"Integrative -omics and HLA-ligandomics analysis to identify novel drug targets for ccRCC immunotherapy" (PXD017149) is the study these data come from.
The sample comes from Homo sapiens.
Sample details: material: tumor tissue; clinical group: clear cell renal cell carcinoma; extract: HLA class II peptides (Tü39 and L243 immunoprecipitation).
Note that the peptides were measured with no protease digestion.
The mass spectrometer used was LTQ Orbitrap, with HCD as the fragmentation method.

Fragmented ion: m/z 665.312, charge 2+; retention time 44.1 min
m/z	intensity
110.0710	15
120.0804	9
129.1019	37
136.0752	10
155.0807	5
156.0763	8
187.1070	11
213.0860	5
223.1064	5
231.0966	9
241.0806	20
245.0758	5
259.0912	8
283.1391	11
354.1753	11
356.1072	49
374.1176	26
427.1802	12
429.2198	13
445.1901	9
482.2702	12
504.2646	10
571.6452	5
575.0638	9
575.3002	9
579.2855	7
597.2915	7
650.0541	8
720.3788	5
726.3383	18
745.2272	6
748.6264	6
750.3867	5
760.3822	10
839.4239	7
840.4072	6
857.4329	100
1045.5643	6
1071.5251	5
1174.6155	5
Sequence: EEDVPGQAKDEL 0.99
Formula: C55H88N14O24
Explained intensity: 60%
Bond coverage: 6 of 11
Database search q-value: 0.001
Taxon: Homo sapiens
Neutral mass: 1328.609 Da
Order not shown by the fragments: G6-Q7, K9-L12
Labelled peaks: {"155.0807": "int PG", "231.0966": "a2", "241.0806": "b2-H2O", "245.0758": "int ED", "259.0912": "b2", "283.1391": "int PGQ", "354.1753": "int PGQA", "356.1072": "b3-H2O", "374.1176": "b3", "429.2198": "y8²⁺", "482.2702": "int PGQAK", "504.2646": "y4", "575.3002": "y5", "760.3822": "y7", "839.4239": "y8-H2O", "840.4072": "y8-NH3", "857.4329": "y8", "1071.5251": "y10"}